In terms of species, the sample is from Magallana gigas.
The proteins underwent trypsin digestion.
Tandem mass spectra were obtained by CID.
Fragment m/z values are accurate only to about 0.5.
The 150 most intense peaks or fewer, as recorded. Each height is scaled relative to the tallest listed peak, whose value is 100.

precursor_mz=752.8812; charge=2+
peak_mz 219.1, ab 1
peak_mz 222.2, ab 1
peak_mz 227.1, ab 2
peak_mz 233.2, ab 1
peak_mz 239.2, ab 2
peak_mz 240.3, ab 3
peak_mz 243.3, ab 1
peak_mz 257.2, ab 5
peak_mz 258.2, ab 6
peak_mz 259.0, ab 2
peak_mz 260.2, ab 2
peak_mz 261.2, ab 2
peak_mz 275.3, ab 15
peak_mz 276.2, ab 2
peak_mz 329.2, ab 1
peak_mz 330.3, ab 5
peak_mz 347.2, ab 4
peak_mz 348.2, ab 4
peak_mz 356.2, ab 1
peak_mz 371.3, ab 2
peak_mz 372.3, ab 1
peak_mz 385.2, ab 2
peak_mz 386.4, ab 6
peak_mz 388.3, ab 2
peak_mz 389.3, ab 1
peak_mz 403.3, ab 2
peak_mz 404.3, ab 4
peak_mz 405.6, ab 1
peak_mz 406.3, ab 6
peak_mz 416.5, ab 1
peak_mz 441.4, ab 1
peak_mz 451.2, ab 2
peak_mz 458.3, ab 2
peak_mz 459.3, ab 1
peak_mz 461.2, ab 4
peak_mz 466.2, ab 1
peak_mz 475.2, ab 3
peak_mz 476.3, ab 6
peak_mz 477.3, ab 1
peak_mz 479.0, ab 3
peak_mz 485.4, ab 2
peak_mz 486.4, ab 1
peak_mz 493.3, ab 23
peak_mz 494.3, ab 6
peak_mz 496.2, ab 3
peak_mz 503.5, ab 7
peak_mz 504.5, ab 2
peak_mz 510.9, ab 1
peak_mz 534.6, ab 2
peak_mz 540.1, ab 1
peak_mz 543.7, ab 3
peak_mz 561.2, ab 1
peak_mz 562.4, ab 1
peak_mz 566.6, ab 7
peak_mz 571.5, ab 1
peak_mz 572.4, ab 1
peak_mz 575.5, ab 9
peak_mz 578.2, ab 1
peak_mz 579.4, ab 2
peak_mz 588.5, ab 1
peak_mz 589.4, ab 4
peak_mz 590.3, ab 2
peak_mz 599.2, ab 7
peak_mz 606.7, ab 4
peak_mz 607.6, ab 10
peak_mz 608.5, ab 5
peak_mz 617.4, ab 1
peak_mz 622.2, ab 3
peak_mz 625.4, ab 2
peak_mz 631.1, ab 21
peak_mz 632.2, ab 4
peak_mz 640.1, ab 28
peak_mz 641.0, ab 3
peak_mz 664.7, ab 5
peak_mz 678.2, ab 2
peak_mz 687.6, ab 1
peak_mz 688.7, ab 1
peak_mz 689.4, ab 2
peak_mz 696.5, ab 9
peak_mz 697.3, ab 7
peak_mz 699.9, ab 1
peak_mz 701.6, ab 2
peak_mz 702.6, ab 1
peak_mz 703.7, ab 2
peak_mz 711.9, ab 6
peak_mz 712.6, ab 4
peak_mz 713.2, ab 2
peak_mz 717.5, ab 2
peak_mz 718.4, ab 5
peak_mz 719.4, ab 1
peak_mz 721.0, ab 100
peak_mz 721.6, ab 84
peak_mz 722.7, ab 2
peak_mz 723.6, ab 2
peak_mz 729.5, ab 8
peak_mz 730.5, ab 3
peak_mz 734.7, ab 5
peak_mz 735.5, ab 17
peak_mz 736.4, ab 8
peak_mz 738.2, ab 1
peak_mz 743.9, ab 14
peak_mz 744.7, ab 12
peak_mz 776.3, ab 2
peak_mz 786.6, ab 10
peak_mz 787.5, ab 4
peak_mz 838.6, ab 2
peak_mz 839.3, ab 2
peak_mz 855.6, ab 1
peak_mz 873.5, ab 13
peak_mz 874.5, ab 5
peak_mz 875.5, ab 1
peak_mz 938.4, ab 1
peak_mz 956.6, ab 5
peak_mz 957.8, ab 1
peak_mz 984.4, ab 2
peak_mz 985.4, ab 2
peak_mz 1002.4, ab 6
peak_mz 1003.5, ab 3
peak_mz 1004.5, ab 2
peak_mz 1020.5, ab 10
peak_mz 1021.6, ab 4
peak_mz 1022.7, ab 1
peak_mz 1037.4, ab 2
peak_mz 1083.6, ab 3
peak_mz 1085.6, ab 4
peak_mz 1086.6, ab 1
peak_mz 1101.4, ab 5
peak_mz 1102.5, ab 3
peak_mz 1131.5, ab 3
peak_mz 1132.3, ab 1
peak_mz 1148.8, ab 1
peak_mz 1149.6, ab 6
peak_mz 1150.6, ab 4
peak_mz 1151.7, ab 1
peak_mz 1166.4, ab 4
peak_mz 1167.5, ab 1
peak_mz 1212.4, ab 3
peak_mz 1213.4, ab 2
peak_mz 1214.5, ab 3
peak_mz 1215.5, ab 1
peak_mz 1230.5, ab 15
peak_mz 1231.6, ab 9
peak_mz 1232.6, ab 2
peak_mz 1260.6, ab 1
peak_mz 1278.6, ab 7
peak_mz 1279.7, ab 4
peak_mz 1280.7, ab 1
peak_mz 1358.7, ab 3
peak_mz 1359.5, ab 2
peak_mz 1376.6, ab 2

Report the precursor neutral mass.
A neutral mass of 1503.748 Da follows from (m/z − 1.00728) × 2.

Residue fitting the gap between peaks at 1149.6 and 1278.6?
A gap of 129.0 fits glutamate (E), residue mass 129.0.

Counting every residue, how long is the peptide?
A total of 13 residues.

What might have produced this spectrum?
ILEEM(+15.99)SGPEVEKK
Probability: 99%

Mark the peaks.
640.1 = y11 2+, 631.1 = y11-H2O 2+, 275.3 = y2, 1230.5 = b11, 743.9 = prec-H2O 2+, 873.5 = b8 or y8, 786.6 = y7, 1020.5 = y9, 696.5 = y12 2+, 1231.6 = b11 isotope, 575.5 = y10 2+, 729.5 = y6, 503.5 = y4, 1278.6 = y11, 1149.6 = y10, 258.2 = y2-NH3, 386.4 = y3-H2O, 712.6 = y6-NH3, 404.3 = y3, 1021.6 = y9 isotope, 787.5 = y7 isotope, 1150.6 = y10 isotope, 1279.7 = y11 isotope, 1358.7 = b12, 730.5 = y6 isotope, 1083.6 = b10-H2O, 984.4 = b9-H2O, 504.5 = y4 isotope, 1359.5 = b12 isotope, 985.4 = b9-H2O isotope

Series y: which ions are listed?
y2, y3, y4, y6, y7, y9, y10, y11 and y12.

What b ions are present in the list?
b11 and b12.

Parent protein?
3-hydroxyisobutyrate dehydrogenase (CGI_10016672, K1PR93), residues 391 to 403; the same sequence is also encoded elsewhere (other genes: 1).

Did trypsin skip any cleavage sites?
1 in total, after K12.